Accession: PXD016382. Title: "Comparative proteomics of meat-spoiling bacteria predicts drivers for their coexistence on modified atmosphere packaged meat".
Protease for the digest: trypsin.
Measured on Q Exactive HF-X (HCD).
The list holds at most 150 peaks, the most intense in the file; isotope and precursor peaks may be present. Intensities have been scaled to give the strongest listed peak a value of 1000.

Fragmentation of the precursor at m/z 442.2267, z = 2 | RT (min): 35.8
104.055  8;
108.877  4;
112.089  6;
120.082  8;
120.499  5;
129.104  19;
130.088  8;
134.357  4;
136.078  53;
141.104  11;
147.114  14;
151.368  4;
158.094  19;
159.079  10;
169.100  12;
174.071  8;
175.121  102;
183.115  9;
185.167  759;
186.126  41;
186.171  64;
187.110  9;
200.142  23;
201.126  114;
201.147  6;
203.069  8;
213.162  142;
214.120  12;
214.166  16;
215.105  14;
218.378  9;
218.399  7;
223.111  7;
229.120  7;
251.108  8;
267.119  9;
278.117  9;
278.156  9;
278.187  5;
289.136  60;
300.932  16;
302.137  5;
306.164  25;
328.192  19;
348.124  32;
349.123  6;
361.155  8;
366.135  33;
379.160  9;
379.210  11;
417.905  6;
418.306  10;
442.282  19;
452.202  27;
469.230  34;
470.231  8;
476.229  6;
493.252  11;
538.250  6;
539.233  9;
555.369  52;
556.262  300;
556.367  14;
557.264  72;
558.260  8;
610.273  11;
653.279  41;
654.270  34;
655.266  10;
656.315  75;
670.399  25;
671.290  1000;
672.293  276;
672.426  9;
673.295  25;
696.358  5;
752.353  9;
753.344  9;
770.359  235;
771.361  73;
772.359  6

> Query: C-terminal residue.
Arginine (R)

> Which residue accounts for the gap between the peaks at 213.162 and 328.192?
The spacing comes out at 115.030. That corresponds to aspartate (D), residue mass 115.027.

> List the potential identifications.
1) LVDSYMR, probability 0.99

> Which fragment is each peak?
y1 = 175.12, y2 = 306.16, y3 = 469.23, y4 = 556.26, y5 = 671.29, y6 = 770.36, b2 = 213.16, b3 = 328.19, y1-NH3 = 158.09, y2-NH3 = 289.14, y3-NH3 = 452.20, y4-H2O = 538.25, y4-NH3 = 539.23, y5-H2O = 653.28, y5-NH3 = 654.27, y6-H2O = 752.35, a2 = 185.17, int. VD-CO = 187.11, int. DS = 203.07, int. VD = 215.11, int. SY-CO = 223.11, int. SY = 251.11, int. VDS = 302.14, int. DSY-H2O = 348.12, int. DSY = 366.14, immonium M = 104.06, immonium R-NH3 = 112.09, immonium Y = 136.08, a2 isotope = 186.17, b2 isotope = 214.17, y3 isotope = 470.23, y4 isotope = 557.26, y5 isotope = 672.29, y5 2nd isotope = 673.30, y6 isotope = 771.36, y6 2nd isotope = 772.36

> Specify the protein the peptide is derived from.
Septation ring formation regulator EzrA (ezrA, A0ABS7V274, Leuconostoc gelidum), residues 558 to 564.

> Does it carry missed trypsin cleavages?
The peptide contains none.